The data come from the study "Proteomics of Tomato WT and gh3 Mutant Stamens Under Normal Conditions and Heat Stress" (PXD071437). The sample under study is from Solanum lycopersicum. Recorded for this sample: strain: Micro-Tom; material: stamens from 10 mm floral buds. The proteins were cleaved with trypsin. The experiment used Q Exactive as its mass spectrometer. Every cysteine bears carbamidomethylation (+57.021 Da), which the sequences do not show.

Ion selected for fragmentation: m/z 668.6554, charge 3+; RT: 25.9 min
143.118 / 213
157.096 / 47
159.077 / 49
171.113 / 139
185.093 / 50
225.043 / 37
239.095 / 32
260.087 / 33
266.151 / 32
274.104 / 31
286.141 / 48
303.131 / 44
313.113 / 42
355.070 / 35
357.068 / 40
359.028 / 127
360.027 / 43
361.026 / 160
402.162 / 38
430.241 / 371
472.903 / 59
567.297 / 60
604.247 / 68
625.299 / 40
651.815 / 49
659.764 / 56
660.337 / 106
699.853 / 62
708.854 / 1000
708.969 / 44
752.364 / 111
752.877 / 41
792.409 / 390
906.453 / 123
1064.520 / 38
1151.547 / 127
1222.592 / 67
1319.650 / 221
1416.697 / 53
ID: VADSGASPPASSANPQHPASR 0.99
Chemical formula: C82H130N28O31; Calculated mass: 2002.9457 Da; Intensity explained: 78%; Organism: Solanum lycopersicum; Precursor neutral mass: 2002.944 Da; Residues whose order the peaks leave open: V1-A2, S4-A6, S12-A13, P15-Q16, P18-R21
Assignments:
m/z 430.241: y(4)
m/z 567.297: y(5) +H
m/z 792.409: y(7) +PQ
m/z 906.453: y(8) +N
m/z 1064.520: y(10) +SA
m/z 1151.547: y(11) +S
m/z 1222.592: y(12) +A
m/z 1319.650: y(13) +P
m/z 1416.697: y(14) +P
m/z 708.854: y(14)^2
m/z 752.364: y(15)^2 +S
m/z 171.113: b(2) +VA
m/z 286.141: b(3) +D
m/z 651.815: y(13)-17^2
m/z 699.853: y(14)-18^2
m/z 143.118: a(2)
m/z 157.096: internal SP-28
m/z 159.077: internal AS
m/z 185.093: internal SP
m/z 260.087: internal DSG
m/z 266.151: internal PPA
m/z 274.104: internal ADS
m/z 303.131: internal SGAS